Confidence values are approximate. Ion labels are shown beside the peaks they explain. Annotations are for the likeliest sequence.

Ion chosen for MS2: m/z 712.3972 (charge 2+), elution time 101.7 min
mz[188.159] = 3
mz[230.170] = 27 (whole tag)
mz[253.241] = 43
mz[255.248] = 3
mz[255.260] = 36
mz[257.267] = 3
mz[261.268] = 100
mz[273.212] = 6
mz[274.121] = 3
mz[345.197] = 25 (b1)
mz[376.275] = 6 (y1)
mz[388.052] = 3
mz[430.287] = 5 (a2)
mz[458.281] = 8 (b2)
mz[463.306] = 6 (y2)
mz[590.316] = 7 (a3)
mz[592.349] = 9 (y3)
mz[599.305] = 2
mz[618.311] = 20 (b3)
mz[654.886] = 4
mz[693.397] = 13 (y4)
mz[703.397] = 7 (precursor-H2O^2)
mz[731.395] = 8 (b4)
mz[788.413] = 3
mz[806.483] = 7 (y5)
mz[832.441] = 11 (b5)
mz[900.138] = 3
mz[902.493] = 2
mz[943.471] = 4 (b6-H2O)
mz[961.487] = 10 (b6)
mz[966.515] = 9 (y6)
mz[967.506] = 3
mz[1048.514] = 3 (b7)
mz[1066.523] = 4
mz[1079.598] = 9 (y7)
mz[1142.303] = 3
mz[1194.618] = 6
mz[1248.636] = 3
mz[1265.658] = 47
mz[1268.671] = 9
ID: (tmt)-DLC(cam)LTESK(tmt)
P(correct): 98%
Modified residues: a TMT 6/10/11-plex tag on the N-terminus, carbamidomethylation on C3 and a TMT 6/10/11-plex tag on K8
Formula: C55[13C]8H108N12[15N]2O20S
Calculated mass: 1422.7794 Da
Mass error: +0.3 ppm
Intensity explained: 40%
Bonds covered: 7 of 7
Precursor neutral mass: 1422.780 Da
Residues whose order the peaks leave open: none

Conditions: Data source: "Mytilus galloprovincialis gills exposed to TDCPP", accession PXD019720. The origin of the sample is Mytilus galloprovincialis. The proteins had been digested by trypsin. Spectra were acquired on LTQ Orbitrap Elite.